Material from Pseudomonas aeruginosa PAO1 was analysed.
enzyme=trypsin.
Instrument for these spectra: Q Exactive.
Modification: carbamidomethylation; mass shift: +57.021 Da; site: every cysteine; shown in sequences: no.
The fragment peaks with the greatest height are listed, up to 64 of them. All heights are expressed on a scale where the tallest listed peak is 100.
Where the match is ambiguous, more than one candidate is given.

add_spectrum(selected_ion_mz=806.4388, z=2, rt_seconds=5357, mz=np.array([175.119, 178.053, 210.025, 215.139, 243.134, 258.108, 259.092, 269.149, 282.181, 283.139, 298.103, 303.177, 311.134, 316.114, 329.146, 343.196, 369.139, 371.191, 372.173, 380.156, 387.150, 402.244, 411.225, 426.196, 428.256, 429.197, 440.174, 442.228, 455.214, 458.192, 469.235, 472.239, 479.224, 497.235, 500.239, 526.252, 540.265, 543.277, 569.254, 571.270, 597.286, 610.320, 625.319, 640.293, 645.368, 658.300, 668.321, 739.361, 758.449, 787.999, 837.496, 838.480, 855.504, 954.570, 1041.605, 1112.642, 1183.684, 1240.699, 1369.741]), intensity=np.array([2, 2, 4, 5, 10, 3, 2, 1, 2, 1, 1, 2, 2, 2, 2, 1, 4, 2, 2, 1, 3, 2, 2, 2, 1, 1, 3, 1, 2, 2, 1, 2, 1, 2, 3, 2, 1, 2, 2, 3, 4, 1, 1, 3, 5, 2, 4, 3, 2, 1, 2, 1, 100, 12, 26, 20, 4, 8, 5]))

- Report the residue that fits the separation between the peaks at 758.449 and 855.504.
  The residue matching the gap of 97.055 is proline (P), residue mass 97.053.

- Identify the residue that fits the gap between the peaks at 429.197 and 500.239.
  The separation is 71.042, consistent with alanine (A) at residue mass 71.037.

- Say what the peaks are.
  y1 +R 175.119
y3 +GA 303.177
y4 +V 402.244
y7 +GSV 645.368
y8 +I 758.449
y9 +P 855.504
y9 2+ 428.256
y10 +V 954.570
y11 +S 1041.605
y12 +A 1112.642
y13 +A 1183.684
y14 +G 1240.699
y15 +E 1369.741
b2 +LE 243.134
b3 +E 372.173
b4 +G 429.197
b5 +A 500.239
b6 +A 571.270
b7 +S 658.300
y9-H2O 837.496
y9-NH3 838.480
b7-H2O 640.293
b8-H2O 739.361
a2 215.139
a5 472.239
a6 543.277
EGA internal 258.108
EE internal 259.092
EEG-H2O internal 298.103
EEG internal 316.114
EGAA internal 329.146
GSVV internal 343.196
EEGA internal 387.150

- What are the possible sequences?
  LEEGAASVPIGSVVGAR
Confidence: 99%

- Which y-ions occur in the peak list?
  y1, y3, y4, y7, y8, y9, y10, y11, y12, y13, y14 and y15.